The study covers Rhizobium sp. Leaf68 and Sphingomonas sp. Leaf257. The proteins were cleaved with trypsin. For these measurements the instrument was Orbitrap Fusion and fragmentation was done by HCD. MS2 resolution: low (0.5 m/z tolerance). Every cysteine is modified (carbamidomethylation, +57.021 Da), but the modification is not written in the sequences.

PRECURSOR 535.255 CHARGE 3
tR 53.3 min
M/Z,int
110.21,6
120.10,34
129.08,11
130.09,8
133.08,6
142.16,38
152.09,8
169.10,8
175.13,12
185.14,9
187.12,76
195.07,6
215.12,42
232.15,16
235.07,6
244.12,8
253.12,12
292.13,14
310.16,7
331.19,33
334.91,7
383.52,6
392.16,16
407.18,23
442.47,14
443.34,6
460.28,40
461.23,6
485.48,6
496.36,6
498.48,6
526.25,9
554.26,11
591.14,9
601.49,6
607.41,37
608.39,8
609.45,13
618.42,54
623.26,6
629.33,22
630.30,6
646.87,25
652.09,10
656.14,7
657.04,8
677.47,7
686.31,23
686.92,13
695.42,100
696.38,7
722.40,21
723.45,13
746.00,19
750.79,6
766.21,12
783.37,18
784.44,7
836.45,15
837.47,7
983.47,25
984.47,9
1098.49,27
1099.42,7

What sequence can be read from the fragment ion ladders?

For the precursor at m/z 535.255 in charge state 3+, the neutral mass is 1602.743 Da.

Take water plus a proton (19.018) as the start and read the y series from the C-terminus:
y1 175.13: +156.11 = R
y2 232.15: +57.02 = G
y3 331.19: +99.04 = V
y4 460.28: +129.09 = E
y5 607.41: +147.13 = F
y6 722.40: +114.99 = D
y7 836.45: +114.05 = N
y8 983.47: +147.02 = F
y9 1098.49: +115.02 = D
Remainder from the last y ion to MH+: 505.26 = a gap of unknown composition

The steps fix <gap 505.26>DFNDFEVGR, where a mass stands for residues that they leave open.

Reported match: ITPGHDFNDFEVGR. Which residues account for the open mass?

505.26: ITPGH, 505.265 by calculation
The peptide's calculated mass is 1602.743 Da.

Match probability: 99%
Peak identities:
- 110.21: imm. H
- 120.10: imm. F
- 175.13: y1
- 185.14: b4 2+
- 187.12: a2
- 215.12: b2
- 232.15: y2
- 331.19: y3
- 460.28: y4
- 461.23: y4 iso1
- 607.41: y5
- 608.39: y5 iso1
- 609.45: y10-H2O 2+
- 618.42: y10 2+
- 646.87: y11 2+
- 695.42: y12 2+
- 722.40: y6
- 746.00: y13 2+
- 836.45: y7
- 837.47: y7 iso1
- 983.47: y8
- 984.47: y8 iso1
- 1098.49: y9
- 1099.42: y9 iso1